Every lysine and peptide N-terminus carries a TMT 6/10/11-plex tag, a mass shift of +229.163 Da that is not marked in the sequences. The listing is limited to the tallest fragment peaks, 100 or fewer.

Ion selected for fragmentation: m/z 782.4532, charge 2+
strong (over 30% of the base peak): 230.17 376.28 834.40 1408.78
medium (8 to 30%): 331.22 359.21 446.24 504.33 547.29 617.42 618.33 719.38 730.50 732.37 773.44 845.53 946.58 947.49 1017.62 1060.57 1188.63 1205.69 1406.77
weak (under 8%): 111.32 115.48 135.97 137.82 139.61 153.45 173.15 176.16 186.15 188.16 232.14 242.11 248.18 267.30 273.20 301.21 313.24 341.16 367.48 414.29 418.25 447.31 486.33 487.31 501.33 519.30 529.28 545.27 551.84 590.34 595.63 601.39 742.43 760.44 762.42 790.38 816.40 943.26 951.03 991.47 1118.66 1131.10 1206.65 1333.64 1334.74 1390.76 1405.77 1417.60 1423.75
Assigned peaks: y1 +K 376.28, y2 +Q 504.33, y3 +L 617.42, y4 +I 730.50, y5 +D 845.53, y6 +T 946.58, y7 +A 1017.62, y8 +T 1118.66, y9 +S 1205.69, b1 +E 359.21, b2 +S 446.24, b3 +T 547.29, b4 +A 618.33, b5 +T 719.38, b6 +D 834.40, b7 +I 947.49, b8 +L 1060.57, b9 +Q 1188.63, y2-NH3 487.31, b3-H2O 529.28, b6-H2O 816.40, a1 331.22, a2 418.25, a3 519.30, a4 590.34, parent-H2O^2 773.44, whole tag 230.17
Peptide: ESTATDILQK (0.99)
Calculated mass: 1562.8921 Da
Mass error: -0.2 ppm
Explained intensity: 70%
Residues whose order the peaks leave open: none

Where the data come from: Sample: Canis lupus familiaris. The sample: strain: MDCK-II. Peptides were generated by digestion with trypsin. The instrument in this experiment was Orbitrap Fusion Lumos.